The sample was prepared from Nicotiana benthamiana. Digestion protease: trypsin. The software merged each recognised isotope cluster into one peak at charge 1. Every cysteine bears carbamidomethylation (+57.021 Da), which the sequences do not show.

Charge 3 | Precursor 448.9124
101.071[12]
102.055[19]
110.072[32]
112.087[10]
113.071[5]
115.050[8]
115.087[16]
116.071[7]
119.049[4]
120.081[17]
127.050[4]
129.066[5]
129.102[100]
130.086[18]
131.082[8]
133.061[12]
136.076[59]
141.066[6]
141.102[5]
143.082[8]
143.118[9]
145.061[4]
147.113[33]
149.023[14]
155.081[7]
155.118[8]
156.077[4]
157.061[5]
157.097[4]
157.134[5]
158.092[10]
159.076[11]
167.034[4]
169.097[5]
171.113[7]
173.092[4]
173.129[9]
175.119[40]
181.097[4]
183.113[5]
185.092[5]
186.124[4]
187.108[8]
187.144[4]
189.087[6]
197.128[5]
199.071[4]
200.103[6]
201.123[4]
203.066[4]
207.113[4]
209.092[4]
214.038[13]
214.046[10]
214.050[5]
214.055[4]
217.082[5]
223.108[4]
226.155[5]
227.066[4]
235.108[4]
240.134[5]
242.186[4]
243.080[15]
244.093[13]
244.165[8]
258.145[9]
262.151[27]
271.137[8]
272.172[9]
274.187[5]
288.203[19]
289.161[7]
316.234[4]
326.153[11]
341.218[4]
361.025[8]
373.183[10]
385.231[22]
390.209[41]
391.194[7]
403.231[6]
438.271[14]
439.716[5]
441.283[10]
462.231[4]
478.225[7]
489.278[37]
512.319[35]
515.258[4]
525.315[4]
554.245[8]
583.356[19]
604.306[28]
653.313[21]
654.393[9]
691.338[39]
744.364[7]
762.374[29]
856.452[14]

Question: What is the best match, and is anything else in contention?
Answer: KIAQAAASDVQSR
How sure: 0.99

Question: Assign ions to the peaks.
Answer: 175.119: y1 +R, 262.151: y2 +S, 390.209: y3 +Q, 489.278: y4 +V, 604.306: y5 +D, 691.338: y6 +S, 762.374: y7 +A, 242.186: b2 +KI, 441.283: b4 +AQ, 512.319: b5 +A, 583.356: b6 +A, 654.393: b7 +A, 856.452: b9 +SD, 158.092: y1-NH3, 373.183: y3-NH3, 744.364: y7-H2O, 101.071: immonium Q, 112.087: immonium R-NH3

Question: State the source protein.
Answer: Survival of motor neuron-related-splicing factor 30 (LOC104214530, A0A1U7VC10, Nicotiana sylvestris), residues 175 to 187; number of other genes with the same peptide: 1.